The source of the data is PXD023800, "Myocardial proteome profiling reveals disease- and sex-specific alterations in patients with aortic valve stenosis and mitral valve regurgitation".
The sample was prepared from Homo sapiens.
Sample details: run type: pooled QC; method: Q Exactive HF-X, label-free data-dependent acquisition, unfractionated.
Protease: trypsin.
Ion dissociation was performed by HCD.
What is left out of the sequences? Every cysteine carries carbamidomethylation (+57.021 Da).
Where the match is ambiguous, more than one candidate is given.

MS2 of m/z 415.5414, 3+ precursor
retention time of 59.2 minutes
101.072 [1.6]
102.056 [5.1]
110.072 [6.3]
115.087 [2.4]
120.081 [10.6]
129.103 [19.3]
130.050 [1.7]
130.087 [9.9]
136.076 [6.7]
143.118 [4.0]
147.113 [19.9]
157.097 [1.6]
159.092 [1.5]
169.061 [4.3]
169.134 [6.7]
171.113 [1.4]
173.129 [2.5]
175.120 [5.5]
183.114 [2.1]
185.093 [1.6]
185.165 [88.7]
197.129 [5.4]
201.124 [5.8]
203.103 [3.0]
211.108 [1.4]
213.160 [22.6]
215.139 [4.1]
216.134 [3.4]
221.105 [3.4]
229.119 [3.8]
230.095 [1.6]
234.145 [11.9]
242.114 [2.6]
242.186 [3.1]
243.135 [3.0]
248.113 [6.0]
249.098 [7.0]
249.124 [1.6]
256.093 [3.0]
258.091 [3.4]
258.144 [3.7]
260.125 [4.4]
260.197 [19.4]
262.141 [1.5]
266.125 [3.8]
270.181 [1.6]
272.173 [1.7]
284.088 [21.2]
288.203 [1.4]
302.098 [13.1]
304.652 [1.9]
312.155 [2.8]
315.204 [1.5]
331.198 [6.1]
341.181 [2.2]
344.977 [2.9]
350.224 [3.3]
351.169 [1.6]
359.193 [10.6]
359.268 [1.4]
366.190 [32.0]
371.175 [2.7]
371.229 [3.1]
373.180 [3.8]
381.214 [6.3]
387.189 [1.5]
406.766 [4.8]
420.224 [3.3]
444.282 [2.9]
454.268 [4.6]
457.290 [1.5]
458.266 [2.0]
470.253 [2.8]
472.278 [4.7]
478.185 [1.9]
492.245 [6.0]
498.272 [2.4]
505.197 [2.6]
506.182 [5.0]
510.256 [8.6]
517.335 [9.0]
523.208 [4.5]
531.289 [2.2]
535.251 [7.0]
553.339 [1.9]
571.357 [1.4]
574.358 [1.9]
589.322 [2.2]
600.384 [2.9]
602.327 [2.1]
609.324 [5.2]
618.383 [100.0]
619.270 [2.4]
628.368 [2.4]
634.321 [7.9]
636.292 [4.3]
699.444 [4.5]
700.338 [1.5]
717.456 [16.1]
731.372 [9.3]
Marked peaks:
mz,ion
147.113,y1 +K
234.145,y2 +S
381.214,y3 +F
510.256,y4 +E
609.324,y5 +V
266.125,b2 +QH
523.208,b4 +PC
636.292,b5 +L
129.103,y1-H2O
130.087,y1-NH3
216.134,y2-H2O
492.245,y4-H2O
248.113,b2-H2O
249.098,b2-NH3
505.197,b4-H2O
506.182,b4-NH3
619.270,b5-NH3
101.072,a1
102.056,Imm-E
110.072,Imm-H
120.081,Imm-F
Assignment: QHPCLVEFSK
Conf.: 99%
Calculated monoisotopic mass: 1243.6019 Da; Error: +0.3 ppm; Bonds covered: 7 of 9; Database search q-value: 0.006; Neutral mass: 1243.602 Da; Residues the ladder does not order: Q1-H2, P3-C4